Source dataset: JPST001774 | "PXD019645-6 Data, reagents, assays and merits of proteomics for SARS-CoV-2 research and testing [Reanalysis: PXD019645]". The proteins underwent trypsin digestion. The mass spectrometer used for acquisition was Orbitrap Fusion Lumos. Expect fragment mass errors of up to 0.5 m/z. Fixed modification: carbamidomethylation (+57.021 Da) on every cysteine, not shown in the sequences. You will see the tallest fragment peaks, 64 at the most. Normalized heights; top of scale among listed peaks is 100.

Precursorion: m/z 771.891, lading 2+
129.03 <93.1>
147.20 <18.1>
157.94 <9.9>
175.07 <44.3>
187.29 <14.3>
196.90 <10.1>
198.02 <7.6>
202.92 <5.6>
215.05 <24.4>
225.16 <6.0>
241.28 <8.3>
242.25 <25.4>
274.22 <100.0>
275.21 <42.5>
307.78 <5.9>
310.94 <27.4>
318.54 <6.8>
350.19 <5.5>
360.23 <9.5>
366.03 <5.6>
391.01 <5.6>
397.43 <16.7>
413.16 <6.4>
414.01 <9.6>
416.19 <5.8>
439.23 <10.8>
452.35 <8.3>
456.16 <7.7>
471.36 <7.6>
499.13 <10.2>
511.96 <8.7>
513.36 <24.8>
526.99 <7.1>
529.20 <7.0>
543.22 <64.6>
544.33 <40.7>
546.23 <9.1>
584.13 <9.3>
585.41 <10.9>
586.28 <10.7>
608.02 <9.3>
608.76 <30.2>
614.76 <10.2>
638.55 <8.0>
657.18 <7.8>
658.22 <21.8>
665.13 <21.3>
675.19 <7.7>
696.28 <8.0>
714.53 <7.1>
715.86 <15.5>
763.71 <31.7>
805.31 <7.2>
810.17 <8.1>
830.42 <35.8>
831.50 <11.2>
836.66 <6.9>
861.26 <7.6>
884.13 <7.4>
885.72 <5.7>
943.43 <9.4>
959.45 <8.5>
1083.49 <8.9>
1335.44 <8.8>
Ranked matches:
#1 LTLKQEGDDGPDVR, secure, 99%
Mods: none
Theoretical neutral mass: 1541.7686 Da
Share of listed intensity explained: 38%
Cleavages seen: 10 of 13
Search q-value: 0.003
Precursor neutral mass: 1541.767 Da
Interpreted peaks: 175.07: y1, 274.22: y2, 543.22: y5, 658.22: y6, 830.42: y8, 959.45: y9, 608.76: y11(2+), 215.05: b2, 456.16: b4, 529.20: b10(2+), 439.23: b4-NH3, 696.28: b6-NH3, 763.71: precursor-NH3(2+), 831.50: y8+i